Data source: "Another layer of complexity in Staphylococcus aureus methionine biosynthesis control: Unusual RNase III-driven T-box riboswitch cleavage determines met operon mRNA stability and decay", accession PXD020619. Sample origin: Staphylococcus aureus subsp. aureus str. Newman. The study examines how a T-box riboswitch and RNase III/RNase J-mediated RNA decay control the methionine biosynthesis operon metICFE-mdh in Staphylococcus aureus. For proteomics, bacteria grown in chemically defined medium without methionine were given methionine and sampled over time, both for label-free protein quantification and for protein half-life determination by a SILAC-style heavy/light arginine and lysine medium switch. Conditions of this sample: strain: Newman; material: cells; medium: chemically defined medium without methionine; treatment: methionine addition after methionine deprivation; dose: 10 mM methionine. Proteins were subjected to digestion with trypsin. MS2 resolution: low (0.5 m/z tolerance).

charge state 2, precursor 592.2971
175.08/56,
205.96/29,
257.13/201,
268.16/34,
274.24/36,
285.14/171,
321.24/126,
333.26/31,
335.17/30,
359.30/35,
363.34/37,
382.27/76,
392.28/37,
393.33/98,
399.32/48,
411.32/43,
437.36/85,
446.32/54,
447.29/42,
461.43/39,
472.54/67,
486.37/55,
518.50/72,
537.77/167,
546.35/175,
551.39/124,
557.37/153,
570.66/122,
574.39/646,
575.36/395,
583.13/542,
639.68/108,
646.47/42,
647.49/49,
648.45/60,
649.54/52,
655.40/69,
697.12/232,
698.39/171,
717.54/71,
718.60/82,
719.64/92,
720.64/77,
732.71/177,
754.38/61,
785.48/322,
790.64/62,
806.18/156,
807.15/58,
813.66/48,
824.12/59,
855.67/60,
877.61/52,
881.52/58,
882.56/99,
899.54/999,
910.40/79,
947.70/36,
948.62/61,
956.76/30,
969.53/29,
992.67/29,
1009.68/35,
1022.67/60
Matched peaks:
- 175.08: y1
- 274.24: y2
- 437.36: y3
- 551.39: y4
- 698.39: y5
- 785.48: y6
- 393.33: y6++
- 899.54: y7
- 285.14: b2
- 399.32: b3
- 486.37: b4
- 910.40: b7
- 1009.68: b8
- 881.52: y7-H2O
- 268.16: b2-NH3
- 382.27: b3-NH3
- 257.13: a2 or y2-NH3
- 882.56: y7-NH3 or a7
- 583.13: p-H2O++
Assignment: (cam)-NLNSFNYVR, probability 40%
Observed mass: 1182.580 Da